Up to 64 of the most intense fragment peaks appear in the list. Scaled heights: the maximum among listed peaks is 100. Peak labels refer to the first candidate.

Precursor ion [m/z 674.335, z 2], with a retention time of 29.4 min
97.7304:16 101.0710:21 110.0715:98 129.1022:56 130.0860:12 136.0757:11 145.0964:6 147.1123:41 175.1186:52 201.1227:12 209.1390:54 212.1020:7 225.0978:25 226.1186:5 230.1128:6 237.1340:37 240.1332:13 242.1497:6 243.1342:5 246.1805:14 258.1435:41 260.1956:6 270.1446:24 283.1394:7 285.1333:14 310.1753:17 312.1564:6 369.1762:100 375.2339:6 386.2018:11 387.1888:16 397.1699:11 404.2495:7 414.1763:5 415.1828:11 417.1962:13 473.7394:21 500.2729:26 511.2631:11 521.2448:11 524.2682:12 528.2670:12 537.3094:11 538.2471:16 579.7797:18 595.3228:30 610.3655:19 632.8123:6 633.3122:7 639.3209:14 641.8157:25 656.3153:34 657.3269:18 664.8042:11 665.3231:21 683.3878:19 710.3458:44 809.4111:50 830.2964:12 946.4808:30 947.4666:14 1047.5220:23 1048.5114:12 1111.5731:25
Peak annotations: 175.1186 [y1]; 595.3228 [y5]; 710.3458 [y6]; 809.4111 [y7]; 946.4808 [y8]; 473.7394 [y8^2]; 1047.5220 [y9]; 524.2682 [y9^2]; 579.7797 [y10-17^2]; 283.1394 [b3-18]; 521.2448 [b5-18]; 145.0964 [a2]; 665.3231 [parent-18^2]; 101.0710 [Q immonium]; 110.0715 [H immonium]; 136.0757 [Y immonium]
Possible peptides:
1. ATQTHVDAVYSR 99%
PTMs: none
Formula: C57H90N18O20
Monoisotopic mass: 1346.6579 Da
Backbone bonds with an ion: 6 of 11
Protein match: HEAT repeat-containing protein 5B (Heatr5b, Q8C547)
Observed mass: 1346.655 Da
Residues the ladder does not order: A1-Q3, A8-S11

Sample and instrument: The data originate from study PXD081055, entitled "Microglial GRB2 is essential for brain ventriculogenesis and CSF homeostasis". Biological source: Mus musculus. Sample details: material: whole brain; genotype: wild type (Grb2 fl/fl control). Cleavage enzyme: trypsin. MS/MS on Q Exactive Plus, fragmentation by HCD.